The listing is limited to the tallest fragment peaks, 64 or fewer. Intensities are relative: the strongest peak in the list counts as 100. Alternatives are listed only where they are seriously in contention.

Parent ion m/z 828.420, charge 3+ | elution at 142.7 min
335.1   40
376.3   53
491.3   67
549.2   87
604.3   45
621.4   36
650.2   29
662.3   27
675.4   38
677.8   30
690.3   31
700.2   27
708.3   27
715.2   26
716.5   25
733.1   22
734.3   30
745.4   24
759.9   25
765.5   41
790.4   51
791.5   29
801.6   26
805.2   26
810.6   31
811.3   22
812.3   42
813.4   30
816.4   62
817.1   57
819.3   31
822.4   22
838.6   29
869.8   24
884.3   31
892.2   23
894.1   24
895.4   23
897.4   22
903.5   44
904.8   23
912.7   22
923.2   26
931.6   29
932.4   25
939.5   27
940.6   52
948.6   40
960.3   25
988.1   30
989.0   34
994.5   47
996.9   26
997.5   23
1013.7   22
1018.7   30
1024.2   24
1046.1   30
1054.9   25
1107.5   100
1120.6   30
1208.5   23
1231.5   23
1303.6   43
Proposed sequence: QDNTEELWLLHSNIDAIDK(+229.16) [0.99]
Chemical formula: C106[13C]4H172N27[15N]O37; Calculated mass: 2482.2543 Da; Protein's organism: Homo sapiens; Precursor neutral mass: 2482.238 Da; Residues whose order the peaks leave open: Q1-D2, N3-E5, L7-L9, S12-N13
What each peak is:
y(1) 376.3
y(2) 491.3
y(3) 604.3
y(9)²⁺ 621.4
y(4) 675.4
y(10)²⁺ 677.8
b(11)²⁺ 690.3
b(6)-NH3 700.2
b(12)²⁺ or y(11)²⁺ 734.3
y(5) 790.4
y(5) M+1 791.5
b(7)-H2O 812.3
parent-H2O³⁺ 822.4
b(14)-H2O²⁺ 838.6
y(13)²⁺ 884.3
y(6) 903.5
b(15)²⁺ 904.8
b(16)-H2O²⁺ 931.6
y(14)-H2O²⁺ 939.5
b(16)²⁺ 940.6
y(14)²⁺ 948.6
b(17)-H2O²⁺ 988.1
b(17)²⁺ 996.9
y(17)²⁺ 1120.6

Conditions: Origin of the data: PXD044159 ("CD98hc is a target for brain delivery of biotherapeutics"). Source organism: Homo sapiens. The proteins had been digested by trypsin. MS instrument: Orbitrap Fusion | fragmentation: CID. Low-resolution MS/MS; allow 0.5 m/z on fragment masses.